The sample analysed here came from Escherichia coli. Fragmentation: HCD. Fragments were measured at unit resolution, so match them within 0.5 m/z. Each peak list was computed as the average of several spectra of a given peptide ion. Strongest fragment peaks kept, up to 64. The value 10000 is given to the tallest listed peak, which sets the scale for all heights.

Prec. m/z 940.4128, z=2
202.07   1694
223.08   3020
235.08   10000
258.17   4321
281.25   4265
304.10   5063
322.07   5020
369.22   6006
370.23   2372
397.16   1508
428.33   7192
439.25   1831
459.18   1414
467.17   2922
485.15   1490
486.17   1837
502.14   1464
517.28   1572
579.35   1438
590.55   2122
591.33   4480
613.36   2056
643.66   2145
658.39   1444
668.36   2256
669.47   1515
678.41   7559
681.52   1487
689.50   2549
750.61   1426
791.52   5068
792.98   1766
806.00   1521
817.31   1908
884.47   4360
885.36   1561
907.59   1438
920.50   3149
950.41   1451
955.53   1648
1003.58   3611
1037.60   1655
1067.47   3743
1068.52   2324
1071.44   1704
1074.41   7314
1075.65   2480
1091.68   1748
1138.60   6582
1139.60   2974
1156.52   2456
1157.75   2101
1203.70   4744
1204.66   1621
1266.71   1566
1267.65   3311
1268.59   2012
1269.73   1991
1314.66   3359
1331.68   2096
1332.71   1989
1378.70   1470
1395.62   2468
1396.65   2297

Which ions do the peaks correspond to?
791.52 y7, 920.50 y8 +E, 1067.47 y9 +M[+15.9949], 1138.60 y10 +A, 1267.65 y11 +E, 1395.62 y12 +Q, 235.08 b2 +SM[+15.9949], 322.07 b3 +S, 485.15 b4 +Y, 613.36 b5 +Q, 258.17 y3-17, 689.50 y12-18(2+), 304.10 b3-18, 467.17 b4-18, 1071.44 b9-18, 1068.52 y9 M+1, 1139.60 y10 M+1, 1268.59 y11 M+1, 1396.65 y12 M+1

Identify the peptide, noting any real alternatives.
SM[+15.9949]SYQEAM[+15.9949]EL[+6.0201]SYFGAK, probability 99%